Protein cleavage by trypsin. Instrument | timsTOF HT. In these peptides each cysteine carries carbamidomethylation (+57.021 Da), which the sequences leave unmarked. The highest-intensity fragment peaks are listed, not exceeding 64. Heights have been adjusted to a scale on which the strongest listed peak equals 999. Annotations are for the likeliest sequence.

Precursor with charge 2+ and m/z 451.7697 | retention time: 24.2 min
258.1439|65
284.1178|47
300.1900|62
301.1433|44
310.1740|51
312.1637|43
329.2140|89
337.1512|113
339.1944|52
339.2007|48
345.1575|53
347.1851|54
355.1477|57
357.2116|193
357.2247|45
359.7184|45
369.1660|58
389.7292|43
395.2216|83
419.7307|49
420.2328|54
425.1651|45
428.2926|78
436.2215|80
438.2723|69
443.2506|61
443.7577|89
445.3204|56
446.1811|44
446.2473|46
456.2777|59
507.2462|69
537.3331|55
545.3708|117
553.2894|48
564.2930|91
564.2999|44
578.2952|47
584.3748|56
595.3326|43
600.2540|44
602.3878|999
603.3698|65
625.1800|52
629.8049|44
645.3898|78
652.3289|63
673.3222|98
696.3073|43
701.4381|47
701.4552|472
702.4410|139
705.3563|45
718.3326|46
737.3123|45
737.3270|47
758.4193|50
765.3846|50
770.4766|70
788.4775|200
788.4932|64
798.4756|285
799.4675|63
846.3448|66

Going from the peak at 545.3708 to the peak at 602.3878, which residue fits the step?
The gap comes to 57.0170. The residue that fits is glycine (G), residue mass 57.0215.

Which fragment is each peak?
545.3708: y5
602.3878: y6
701.4552: y7
788.4932: y8
584.3748: y6-H2O
770.4766: y8-H2O
443.2506: prec-NH3++
258.1439: int(VGT)
300.1900: int(TVV)
357.2116: int(VGTV)

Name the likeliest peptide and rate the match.
NSVGTVVVK
Chance of being right: 0.95